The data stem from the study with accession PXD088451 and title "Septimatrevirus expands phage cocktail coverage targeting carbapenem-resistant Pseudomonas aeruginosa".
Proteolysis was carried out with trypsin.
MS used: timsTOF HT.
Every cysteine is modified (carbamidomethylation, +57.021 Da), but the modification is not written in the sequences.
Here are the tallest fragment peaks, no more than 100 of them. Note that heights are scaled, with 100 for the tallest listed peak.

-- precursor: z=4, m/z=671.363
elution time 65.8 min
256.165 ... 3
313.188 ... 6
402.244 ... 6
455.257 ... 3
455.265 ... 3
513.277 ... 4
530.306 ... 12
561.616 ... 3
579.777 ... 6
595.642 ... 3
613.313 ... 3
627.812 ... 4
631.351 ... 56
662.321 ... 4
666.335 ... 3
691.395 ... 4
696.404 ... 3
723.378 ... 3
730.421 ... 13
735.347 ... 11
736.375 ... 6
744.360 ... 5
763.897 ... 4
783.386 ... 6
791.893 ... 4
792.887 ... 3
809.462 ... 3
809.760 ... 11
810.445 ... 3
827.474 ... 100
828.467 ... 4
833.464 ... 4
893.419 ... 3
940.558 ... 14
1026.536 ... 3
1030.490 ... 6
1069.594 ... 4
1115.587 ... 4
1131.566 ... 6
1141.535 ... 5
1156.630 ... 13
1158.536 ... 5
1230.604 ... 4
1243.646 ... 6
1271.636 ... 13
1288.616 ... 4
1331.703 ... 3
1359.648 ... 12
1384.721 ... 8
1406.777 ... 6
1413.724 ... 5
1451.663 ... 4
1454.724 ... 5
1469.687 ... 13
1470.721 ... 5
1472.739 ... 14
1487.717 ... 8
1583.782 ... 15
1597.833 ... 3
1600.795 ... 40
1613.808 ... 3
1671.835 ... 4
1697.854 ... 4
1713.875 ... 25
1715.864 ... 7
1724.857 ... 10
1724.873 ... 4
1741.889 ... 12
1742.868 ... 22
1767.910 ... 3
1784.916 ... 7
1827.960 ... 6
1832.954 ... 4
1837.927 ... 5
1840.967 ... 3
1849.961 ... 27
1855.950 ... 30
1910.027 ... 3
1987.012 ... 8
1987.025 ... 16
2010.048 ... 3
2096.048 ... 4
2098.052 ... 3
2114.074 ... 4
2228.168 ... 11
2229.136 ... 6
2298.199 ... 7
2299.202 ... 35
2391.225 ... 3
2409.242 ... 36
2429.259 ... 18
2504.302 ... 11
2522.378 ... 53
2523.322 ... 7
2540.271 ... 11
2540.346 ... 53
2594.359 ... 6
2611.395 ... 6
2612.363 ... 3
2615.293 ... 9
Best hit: AALQALQHPSMQHLSELPVTQQVR, 0.99
Mods: none
Chemical formula: C116H192N36O35S
Intensity explained: 54%
Bonds covered: 18 of 23
Precursor neutral mass: 2681.423 Da
Order not shown by the fragments: L6-Q7, P9-Q12, V23-R24
Peak identities:
256.165  b3
313.188  int. ALQ
402.244  y3
455.265  b5
513.277  y4-17
530.306  y4
631.351  y5
696.404  b7
730.421  y6
763.897  b14(2+)
809.462  y7-18
809.760  y21(3+)
810.445  y7-17
827.474  y7
833.464  b8
940.558  y8
1026.536  b19(2+)
1069.594  y9
1131.566  b11-17
1156.630  y10
1406.777  y12
1413.724  b13
1613.808  b15
1724.857  b16-18
1742.868  b16
1827.960  a17
1832.954  y16-17
1837.927  b17-18
1849.961  y16
1855.950  b17
1987.012  y17
2098.052  y18-17
2228.168  y19
2299.202  y20
2391.225  b22-18
2409.242  b22
2523.322  y22-17
2540.346  y22
2594.359  y23-17
2611.395  y23